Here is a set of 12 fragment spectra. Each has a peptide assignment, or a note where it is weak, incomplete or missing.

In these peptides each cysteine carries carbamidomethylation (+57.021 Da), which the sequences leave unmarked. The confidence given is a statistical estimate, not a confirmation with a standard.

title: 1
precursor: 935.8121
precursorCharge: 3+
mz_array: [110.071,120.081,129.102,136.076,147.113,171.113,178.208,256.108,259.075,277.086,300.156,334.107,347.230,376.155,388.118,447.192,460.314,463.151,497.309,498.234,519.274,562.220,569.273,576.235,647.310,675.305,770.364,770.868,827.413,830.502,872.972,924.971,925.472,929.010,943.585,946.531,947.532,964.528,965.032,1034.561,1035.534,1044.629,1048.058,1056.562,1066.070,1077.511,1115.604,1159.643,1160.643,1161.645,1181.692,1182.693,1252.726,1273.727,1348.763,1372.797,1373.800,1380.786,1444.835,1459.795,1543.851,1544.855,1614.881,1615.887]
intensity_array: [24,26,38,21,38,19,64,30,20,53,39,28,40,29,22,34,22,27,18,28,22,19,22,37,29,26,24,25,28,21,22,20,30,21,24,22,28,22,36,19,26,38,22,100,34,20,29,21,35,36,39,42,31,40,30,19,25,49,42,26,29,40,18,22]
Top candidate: LGEM[Oxidation]EVW[Oxidation]ALEAYGAAHTLQELLTVK isolated at M+1
Chance of being right: 99%
Bond coverage: 18 of 24
Fragment annotation:
147.113 y1
347.230 y3
460.314 y4
830.502 y7
943.585 y8
1044.629 y9
1181.692 y10
1252.726 y11
1380.786 y13
1543.851 y14
1614.881 y15
929.010 y17 2+
964.528 y18 2+
171.113 b2
300.156 b3
447.192 b4
576.235 b5
675.305 b6
129.102 y1-H2O
1056.562 y19-H2O 2+
647.310 a6
334.107 GEM[Oxidation] internal
376.155 M[Oxidation]EV internal
463.151 GEM[Oxidation]E internal
110.071 H immonium
136.076 Y immonium
965.032 y18 2+ isotope
1182.693 y10 isotope
1544.855 y14 isotope
1615.887 y15 isotope

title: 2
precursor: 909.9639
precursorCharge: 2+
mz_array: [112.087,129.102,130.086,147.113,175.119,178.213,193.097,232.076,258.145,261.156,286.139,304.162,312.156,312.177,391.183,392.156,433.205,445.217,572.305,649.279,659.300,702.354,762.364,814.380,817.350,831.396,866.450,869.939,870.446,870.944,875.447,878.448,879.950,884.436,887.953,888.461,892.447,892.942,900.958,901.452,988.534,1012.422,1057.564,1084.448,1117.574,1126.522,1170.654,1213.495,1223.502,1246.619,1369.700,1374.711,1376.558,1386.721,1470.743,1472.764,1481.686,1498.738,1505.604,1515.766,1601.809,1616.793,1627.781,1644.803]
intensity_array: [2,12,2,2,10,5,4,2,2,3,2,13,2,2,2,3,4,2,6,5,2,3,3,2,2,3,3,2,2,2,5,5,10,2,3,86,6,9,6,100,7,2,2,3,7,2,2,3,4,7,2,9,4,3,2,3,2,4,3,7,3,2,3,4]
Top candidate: [Acetyl]-SGTRKEELLLSEEER isolated at M+1
Chance of being right: 99%
Bond coverage: 10 of 14
Fragment annotation:
175.119 y1
304.162 y2
433.205 y3
649.279 y5
762.364 y6
875.447 y7
988.534 y8
1117.574 y9
1246.619 y10
1374.711 y11
900.958 precursor-NH3 2+
112.087 R-NH3 immonium
901.452 precursor-NH3 2+ isotope

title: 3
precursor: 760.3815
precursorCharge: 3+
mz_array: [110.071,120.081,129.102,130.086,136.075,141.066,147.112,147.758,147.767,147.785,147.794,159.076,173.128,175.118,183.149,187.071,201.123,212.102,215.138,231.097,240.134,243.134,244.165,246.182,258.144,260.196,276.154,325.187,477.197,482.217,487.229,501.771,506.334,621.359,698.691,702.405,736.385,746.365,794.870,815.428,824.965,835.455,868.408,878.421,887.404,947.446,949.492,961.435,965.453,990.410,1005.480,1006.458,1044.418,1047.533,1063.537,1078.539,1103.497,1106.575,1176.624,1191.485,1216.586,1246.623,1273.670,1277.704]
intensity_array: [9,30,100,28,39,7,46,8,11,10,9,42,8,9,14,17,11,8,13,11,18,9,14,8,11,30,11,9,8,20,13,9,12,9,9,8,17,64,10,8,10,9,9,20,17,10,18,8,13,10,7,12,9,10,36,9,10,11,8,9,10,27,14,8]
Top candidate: DAN[Deamidated]GNYKKNPLNNVDDFVIK
Chance of being right: 75%
Alternative assignments: DANGN[Deamidated]YKKNPLNNVDDFVIK, 15%; DANGNYKKN[Deamidated]PLNNVDDFVIK, 10%
The peaks do not settle the modification site.
Fragment annotation for the leading candidate:
147.112 y1
260.196 y2
506.334 y4
621.359 y5
736.385 y6
835.455 y7
949.492 y8
1063.537 y9
1176.624 y10
1273.670 y11
187.071 b2
1006.458 b9
1216.586 b11
887.404 b16 2+
129.102 y1-H2O
130.086 y1-NH3
159.076 a2
212.102 NP internal
325.187 NPL internal
477.197 VDDF internal
120.081 F immonium
136.075 Y immonium

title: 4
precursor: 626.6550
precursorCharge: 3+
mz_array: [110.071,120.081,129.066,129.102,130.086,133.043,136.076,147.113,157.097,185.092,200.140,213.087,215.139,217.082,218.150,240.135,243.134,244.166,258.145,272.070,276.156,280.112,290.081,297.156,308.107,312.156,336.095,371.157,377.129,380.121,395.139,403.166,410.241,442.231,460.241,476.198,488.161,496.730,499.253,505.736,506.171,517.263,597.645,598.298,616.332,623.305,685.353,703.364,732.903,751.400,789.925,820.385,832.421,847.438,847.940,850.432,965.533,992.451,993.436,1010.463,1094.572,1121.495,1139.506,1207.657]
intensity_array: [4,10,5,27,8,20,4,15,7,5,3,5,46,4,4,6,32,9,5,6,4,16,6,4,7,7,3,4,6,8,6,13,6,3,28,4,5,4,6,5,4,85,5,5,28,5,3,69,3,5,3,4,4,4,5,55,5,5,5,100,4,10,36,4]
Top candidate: none found

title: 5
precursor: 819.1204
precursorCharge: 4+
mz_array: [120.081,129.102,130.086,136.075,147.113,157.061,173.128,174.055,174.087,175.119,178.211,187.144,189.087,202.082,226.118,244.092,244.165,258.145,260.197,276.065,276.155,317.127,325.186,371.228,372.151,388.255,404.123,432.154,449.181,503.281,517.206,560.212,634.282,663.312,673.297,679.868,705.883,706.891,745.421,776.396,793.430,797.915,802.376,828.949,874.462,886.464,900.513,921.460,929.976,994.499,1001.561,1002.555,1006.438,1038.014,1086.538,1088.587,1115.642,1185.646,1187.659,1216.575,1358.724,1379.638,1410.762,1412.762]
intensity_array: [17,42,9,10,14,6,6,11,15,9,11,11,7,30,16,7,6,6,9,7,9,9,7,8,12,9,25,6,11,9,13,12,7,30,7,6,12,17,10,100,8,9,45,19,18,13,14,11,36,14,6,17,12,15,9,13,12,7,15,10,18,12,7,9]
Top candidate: no peptide assigned

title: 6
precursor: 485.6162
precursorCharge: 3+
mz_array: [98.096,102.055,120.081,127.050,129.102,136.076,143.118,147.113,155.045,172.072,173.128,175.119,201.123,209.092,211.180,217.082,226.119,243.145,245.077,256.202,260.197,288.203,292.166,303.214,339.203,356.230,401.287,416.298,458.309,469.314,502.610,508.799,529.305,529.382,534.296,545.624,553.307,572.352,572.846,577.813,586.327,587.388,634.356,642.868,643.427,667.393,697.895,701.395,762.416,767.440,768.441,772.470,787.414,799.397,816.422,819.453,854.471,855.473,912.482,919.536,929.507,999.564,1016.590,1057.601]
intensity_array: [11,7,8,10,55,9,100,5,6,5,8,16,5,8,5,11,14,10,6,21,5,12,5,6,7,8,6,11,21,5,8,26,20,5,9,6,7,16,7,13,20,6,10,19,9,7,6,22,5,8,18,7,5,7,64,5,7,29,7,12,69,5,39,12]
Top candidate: [Acetyl]-KINEQN[Deamidated]GVLKIR
Chance of being right: 95%
Bond coverage: 7 of 11
Fragment annotation:
175.119 y1
288.203 y2
416.298 y3
529.382 y4
1057.601 y9
529.305 y9 2+
586.327 y10 2+
642.868 y11 2+
577.813 y10-NH3 2+
634.356 y11-NH3 2+
143.118 a1
256.202 a2
102.055 E immonium

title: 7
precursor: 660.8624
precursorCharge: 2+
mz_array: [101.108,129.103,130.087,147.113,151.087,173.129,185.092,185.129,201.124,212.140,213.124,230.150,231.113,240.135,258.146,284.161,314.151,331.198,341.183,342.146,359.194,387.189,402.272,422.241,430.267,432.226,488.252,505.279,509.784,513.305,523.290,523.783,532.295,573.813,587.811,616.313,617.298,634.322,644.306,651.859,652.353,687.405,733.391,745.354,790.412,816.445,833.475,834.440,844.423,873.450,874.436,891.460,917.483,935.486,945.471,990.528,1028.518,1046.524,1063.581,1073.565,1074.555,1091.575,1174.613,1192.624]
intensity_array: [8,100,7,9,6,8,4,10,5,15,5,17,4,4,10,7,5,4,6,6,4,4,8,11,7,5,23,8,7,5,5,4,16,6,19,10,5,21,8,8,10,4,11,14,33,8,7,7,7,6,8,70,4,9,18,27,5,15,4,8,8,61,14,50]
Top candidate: KTALLW[Oxidation]NETTK
Chance of being right: 99%
Bond coverage: 5 of 10
Fragment annotation:
147.113 y1
1091.575 y9
1192.624 y10
230.150 b2
422.241 b7 2+
1073.565 b9
1174.613 b10
587.811 b10 2+
129.103 y1-H2O
130.087 y1-NH3
331.198 y3-H2O
1074.555 y9-NH3
212.140 b2-H2O
213.124 b2-NH3
284.161 b3-NH3
101.108 a1
651.859 precursor-H2O 2+
652.353 precursor-NH3 2+

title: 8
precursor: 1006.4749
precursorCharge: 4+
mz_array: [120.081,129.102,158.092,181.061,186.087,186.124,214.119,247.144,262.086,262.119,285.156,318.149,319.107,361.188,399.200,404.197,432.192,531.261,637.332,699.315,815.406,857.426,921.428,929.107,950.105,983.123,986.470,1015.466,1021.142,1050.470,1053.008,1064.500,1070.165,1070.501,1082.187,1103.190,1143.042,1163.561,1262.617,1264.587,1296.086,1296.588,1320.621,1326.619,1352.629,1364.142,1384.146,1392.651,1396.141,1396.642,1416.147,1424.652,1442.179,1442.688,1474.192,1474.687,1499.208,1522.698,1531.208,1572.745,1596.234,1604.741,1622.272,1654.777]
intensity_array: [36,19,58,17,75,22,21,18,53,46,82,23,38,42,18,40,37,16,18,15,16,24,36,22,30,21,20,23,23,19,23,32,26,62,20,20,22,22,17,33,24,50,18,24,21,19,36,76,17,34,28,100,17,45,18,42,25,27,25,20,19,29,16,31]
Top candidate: not identified

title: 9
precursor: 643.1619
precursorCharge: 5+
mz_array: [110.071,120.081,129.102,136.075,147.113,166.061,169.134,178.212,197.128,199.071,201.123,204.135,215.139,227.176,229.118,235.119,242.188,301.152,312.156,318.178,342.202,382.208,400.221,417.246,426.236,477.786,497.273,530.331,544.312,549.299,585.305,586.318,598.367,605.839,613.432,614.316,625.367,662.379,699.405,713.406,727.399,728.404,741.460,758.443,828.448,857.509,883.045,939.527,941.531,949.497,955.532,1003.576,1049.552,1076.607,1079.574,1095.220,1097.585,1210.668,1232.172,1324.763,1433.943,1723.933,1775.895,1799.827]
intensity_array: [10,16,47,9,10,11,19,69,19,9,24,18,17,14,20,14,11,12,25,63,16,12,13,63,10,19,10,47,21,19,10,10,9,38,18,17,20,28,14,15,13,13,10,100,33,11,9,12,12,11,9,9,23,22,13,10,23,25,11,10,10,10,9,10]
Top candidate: no reliable match

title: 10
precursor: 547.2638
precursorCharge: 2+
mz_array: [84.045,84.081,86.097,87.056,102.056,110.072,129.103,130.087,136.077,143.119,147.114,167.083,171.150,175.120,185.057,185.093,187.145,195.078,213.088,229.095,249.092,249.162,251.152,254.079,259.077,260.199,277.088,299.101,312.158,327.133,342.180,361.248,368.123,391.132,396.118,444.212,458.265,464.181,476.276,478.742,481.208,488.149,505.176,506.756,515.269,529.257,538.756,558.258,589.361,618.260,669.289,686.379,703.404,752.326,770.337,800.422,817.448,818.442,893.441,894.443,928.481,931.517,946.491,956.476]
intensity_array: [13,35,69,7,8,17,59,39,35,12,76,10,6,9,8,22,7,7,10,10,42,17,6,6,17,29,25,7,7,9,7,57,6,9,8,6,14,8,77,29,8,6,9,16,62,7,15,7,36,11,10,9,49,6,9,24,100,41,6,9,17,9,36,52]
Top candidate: M[Oxidation]ENNIDTLK
Chance of being right: 99%
Bond coverage: 8 of 8
Fragment annotation:
147.114 y1
260.199 y2
361.248 y3
476.276 y4
589.361 y5
703.404 y6
817.448 y7
946.491 y8
277.088 b2
391.132 b3
505.176 b4
618.260 b5
129.103 y1-H2O
130.087 y1-NH3
458.265 y4-H2O
686.379 y6-NH3
800.422 y7-NH3
928.481 y8-H2O
213.088 b2-CH4SO
259.077 b2-H2O
327.133 b3-CH4SO
488.149 b4-NH3
669.289 b6-CH4SO
770.337 b7-CH4SO
249.092 a2
515.269 precursor-CH4SO 2+
538.756 precursor-NH3 2+
229.095 NN internal
342.180 NNI internal
444.212 NIDT internal
84.045 E-H2O immonium
84.081 K-NH3 immonium
86.097 L/I immonium
87.056 N immonium
102.056 E immonium
818.442 y7 isotope

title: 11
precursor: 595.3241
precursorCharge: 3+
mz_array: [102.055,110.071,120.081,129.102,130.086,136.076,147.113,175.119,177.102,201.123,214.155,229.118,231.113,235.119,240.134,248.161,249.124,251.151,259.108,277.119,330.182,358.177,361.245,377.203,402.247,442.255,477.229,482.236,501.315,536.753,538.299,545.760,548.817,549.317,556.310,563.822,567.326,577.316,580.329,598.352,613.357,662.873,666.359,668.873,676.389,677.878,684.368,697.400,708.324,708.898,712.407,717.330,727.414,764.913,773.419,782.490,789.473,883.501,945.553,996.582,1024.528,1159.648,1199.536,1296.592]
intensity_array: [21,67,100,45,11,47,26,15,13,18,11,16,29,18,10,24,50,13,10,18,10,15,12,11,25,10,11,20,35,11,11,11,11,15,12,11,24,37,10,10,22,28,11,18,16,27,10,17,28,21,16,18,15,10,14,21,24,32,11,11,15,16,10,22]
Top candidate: [Glu->pyro-Glu]-EIKLKFS[Phospho]SIVDTLTK
Chance of being right: 60%
Alternative assignments: [Glu->pyro-Glu]-EIKLKFSS[Phospho]IVDTLTK, 35%
The peaks do not settle the modification site.
Fragment annotation for the leading candidate:
147.113 y1
248.161 y2
361.245 y3
577.316 y5
676.389 y6
789.473 y7
129.102 y1-H2O
130.086 y1-NH3
330.182 y6-NH3 2+
102.055 E immonium
120.081 F immonium

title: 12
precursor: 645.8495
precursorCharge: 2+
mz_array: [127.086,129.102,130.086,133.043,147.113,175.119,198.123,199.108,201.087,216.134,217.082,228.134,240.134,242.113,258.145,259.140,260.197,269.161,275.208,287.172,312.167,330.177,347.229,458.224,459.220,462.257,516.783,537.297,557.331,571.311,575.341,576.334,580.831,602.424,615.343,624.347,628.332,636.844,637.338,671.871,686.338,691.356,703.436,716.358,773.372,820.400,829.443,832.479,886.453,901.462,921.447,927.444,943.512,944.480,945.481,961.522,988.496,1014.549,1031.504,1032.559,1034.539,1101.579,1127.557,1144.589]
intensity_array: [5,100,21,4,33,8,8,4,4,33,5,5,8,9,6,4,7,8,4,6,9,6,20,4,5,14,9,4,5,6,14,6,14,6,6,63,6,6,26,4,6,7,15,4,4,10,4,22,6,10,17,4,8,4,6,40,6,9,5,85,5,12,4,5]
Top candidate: [Acetyl]-SKAEEKIDSIK isolated at M+1
Chance of being right: 90%
Bond coverage: 10 of 10
Fragment annotation:
147.113 y1
260.197 y2
347.229 y3
462.257 y4
575.341 y5
703.436 y6
832.479 y7
961.522 y8
1032.559 y9
516.783 y9 2+
580.831 y10 2+
258.145 b2
458.224 b4
129.102 y1-H2O
130.086 y1-NH3
557.331 y5-H2O
943.512 y8-H2O
1014.549 y9-H2O
240.134 b2-H2O
636.844 precursor-NH3 2+
201.087 AE internal
576.334 y5 isotope
637.338 precursor-NH3 2+ isotope

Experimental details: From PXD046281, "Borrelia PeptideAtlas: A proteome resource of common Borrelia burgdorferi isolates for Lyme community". Sampled organism(s): Borreliella burgdorferi. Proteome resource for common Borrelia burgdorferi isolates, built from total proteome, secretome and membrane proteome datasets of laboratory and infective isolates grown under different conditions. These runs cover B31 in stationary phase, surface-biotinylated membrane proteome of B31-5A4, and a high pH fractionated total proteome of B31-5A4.